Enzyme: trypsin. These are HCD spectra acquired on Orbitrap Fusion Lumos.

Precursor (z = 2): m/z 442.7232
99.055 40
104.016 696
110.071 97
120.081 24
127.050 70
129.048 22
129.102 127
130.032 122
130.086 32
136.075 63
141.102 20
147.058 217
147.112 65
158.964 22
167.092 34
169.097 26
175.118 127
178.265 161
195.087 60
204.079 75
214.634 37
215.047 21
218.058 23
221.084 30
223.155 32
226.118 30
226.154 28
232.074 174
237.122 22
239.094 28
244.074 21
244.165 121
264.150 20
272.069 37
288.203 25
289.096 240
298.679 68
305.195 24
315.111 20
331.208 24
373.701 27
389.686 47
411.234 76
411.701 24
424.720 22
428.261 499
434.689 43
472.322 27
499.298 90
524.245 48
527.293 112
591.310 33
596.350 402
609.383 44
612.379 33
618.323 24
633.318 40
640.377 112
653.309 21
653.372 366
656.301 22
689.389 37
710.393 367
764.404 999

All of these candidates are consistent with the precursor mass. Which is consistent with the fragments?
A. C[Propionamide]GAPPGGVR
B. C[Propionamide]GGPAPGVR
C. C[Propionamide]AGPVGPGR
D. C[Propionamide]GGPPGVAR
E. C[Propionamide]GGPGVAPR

B (C[Propionamide]GGPAPGVR). Per candidate, the matched b and y ions number 5 for A, 11 for B, 3 for C, 8 for D and 8 for E.

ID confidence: probable
Explained peaks: internal PA-CO (141.10) | a_1 (147.06) | internal PA (169.10) | y_1 (175.12) | a_2 (204.08) | y_4(2+) (214.63) | internal GPA (226.12) | b_2 (232.07) | b_3 (289.10) | y_6(2+) (298.68) | y_3 (331.21) | y_4-NH3 (411.23) | y_4 (428.26) | y_5 (499.30) | y_6 (596.35) | y_7 (653.37) | y_8 (710.39)